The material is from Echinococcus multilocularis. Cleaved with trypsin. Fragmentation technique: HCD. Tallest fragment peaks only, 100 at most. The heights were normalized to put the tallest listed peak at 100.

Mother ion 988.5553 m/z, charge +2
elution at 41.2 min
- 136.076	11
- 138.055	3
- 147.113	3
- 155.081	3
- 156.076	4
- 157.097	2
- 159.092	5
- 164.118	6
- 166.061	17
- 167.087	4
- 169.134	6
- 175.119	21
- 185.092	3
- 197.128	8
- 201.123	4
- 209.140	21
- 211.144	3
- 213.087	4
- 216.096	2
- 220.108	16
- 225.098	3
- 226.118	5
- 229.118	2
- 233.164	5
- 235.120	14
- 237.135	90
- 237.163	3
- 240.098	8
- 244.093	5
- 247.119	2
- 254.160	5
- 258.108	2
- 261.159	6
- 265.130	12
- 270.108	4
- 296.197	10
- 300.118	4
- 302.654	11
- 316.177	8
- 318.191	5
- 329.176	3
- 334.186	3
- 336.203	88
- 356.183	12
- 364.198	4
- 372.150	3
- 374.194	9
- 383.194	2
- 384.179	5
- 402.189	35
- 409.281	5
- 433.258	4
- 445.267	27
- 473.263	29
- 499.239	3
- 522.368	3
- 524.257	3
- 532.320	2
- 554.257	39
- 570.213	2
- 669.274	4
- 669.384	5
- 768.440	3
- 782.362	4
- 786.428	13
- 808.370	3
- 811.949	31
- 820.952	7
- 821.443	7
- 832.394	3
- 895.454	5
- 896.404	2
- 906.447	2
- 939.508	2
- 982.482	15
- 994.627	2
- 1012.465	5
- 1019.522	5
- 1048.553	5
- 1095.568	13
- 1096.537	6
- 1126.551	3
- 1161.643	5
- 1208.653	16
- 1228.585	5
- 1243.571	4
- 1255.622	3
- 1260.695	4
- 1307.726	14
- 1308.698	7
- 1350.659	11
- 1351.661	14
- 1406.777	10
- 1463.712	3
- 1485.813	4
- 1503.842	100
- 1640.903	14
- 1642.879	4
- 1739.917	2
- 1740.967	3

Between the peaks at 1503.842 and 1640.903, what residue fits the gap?
Subtraction gives 137.061, which matches the residue mass of histidine (H) (137.059).

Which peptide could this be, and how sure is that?
VHVHPVVLLSIIDSYER (prob. 0.99)

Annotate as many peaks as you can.
136.076 → immonium Y
169.134 → internal-PV-CO
175.119 → y1
197.128 → internal-PV
201.123 → internal-LS
209.140 → a2
229.118 → internal-ID
235.120 → internal-HP
237.135 → b2
296.197 → internal-PVV
318.191 → b3-H2O
334.186 → internal-VHP
336.203 → b3
374.194 → internal-HVH
409.281 → internal-PVVL
433.258 → internal-VHPV
445.267 → a4
473.263 → b4
522.368 → internal-PVVLL
532.320 → b10-H2O++
554.257 → y4
669.384 → b6
782.362 → y6
811.949 → y14-H2O++
820.952 → y14++
895.454 → y7
982.482 → y8
994.627 → b9
1095.568 → y9
1208.653 → y10
1307.726 → y11
1503.842 → y13
1640.903 → y14

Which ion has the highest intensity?
What appears at m/z 1503.842 is y13, namely the last 13 residues (PVVLLSIIDSYER), charge 1+.

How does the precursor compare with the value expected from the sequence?
m/z calculated: 988.5518. Resulting error: +3.5 ppm.